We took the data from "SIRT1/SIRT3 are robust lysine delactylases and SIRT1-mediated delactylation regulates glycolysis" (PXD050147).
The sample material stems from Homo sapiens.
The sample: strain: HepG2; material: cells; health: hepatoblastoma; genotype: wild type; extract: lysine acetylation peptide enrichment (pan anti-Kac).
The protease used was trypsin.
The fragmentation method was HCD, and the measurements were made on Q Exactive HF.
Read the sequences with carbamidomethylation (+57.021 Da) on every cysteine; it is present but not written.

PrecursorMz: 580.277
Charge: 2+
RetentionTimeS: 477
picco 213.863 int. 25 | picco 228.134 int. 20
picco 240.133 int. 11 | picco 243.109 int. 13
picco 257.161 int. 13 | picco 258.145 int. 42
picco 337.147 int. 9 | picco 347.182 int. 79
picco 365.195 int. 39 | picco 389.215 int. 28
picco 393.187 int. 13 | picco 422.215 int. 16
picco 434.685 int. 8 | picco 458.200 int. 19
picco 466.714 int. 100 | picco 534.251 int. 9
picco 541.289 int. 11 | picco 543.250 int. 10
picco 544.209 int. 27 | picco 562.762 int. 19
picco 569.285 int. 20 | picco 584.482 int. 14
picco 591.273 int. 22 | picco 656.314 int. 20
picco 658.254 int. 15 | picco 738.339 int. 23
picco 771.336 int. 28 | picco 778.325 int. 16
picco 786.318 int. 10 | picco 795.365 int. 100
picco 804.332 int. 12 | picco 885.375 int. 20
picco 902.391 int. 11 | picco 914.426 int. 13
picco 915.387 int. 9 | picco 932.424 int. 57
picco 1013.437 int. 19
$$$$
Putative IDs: {"GK(+42.01)HGFSDNQK": 0.55, "(+42.01)-GKHGFSDNQK": 0.40}
Same sequence; the site is what is uncertain.
Species: Homo sapiens
Peak assignments (best match):
* 389.215 = y3 +NQK
* 591.273 = y5 +SD
* 738.339 = y6 +F
* 795.365 = y7 +G
* 932.424 = y8 +H
* 466.714 = y8++
* 228.134 = b2 +GK(+42.01)
* 365.195 = b3 +H
* 422.215 = b4 +G
* 569.285 = b5 +F
* 656.314 = b6 +S
* 771.336 = b7 +D
* 885.375 = b8 +N
* 1013.437 = b9 +Q
* 257.161 = y2-H2O
* 258.145 = y2-NH3
* 778.325 = y7-NH3
* 914.426 = y8-H2O
* 915.387 = y8-NH3
* 458.200 = y8-NH3++
* 543.250 = y9-NH3++
* 347.182 = b3-H2O
* 434.685 = b8-NH3++
* 541.289 = a5
* 243.109 = int(NQ)